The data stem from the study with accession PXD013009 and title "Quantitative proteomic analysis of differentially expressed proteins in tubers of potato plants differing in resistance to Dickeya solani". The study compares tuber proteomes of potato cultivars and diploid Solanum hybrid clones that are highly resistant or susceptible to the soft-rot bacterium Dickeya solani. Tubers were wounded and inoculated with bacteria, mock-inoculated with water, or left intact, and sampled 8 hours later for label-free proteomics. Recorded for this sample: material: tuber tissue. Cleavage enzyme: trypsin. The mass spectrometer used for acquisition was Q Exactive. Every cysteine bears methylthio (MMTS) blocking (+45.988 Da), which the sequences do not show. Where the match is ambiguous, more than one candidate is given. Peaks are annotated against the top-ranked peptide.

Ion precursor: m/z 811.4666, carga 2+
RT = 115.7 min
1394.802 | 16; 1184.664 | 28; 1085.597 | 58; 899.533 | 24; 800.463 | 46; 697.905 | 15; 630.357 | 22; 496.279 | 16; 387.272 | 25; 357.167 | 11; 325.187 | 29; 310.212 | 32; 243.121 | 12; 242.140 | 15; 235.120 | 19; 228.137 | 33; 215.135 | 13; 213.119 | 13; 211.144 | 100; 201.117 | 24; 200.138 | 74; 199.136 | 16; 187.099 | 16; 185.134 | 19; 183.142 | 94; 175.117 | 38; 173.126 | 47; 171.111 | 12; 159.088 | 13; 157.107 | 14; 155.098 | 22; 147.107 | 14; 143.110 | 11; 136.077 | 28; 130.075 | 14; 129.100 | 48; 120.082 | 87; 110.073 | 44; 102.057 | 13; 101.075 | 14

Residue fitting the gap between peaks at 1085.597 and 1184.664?
The gap comes to 99.067. The residue that fits is valine (V), residue mass 99.068.

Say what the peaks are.
157.107 is y1-H2O, 175.117 is y1, 200.138 is a2, 228.137 is b2, 310.212 is int. PLV, 325.187 is b3, 387.272 is y3, 496.279 is int. PLVGE, 630.357 is y6, 697.905 is y14^2, 800.463 is y8, 899.533 is y9, 1085.597 is y11, 1184.664 is y12, 1394.802 is y14

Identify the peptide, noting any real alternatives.
NLPLVGEVGLGADLVR, 99%